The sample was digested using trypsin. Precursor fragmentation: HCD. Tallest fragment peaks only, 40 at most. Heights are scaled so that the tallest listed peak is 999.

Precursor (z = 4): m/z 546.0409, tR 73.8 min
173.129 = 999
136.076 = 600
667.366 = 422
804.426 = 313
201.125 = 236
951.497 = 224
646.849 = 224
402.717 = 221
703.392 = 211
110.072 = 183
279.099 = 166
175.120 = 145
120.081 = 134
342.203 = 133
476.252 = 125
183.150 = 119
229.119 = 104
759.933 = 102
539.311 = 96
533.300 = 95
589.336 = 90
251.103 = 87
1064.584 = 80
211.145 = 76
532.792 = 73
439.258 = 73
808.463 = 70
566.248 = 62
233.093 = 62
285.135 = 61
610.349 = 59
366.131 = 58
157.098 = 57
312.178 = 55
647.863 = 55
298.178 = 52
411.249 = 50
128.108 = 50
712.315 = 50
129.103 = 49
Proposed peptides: {"SIYDSPLLDLLFHGAQVHR": "tentative", "SIYDSPLLDLIFHGAQVHR": "tentative"}
The sequence fits with Ile and with Leu.
Observed mass: 2180.134 Da
Matched peaks, taking the likeliest candidate: 110.07 is Imm-H; 120.08 is Imm-F; 136.08 is Imm-Y; 173.13 is a2; 175.12 is y1; 183.15 is int PL-28; 201.13 is b2; 211.15 is int PL; 229.12 is int LD; 251.10 is int YD-28; 279.10 is int YD; 285.14 is int FH; 298.18 is int SPL; 312.18 is y2; 342.20 is int LLD; 366.13 is int YDS; 402.72 is y7^2+; 411.25 is y3; 439.26 is int PLLD; 476.25 is y8^2+; 532.79 is y9^2+; 539.31 is y4; 566.25 is b5; 589.34 is y10^2+; 610.35 is y5; 646.85 is y11^2+; 667.37 is y6; 703.39 is y12^2+; 759.93 is y13^2+; 804.43 is y7; 808.46 is y14^2+; 951.50 is y8; 1064.58 is y9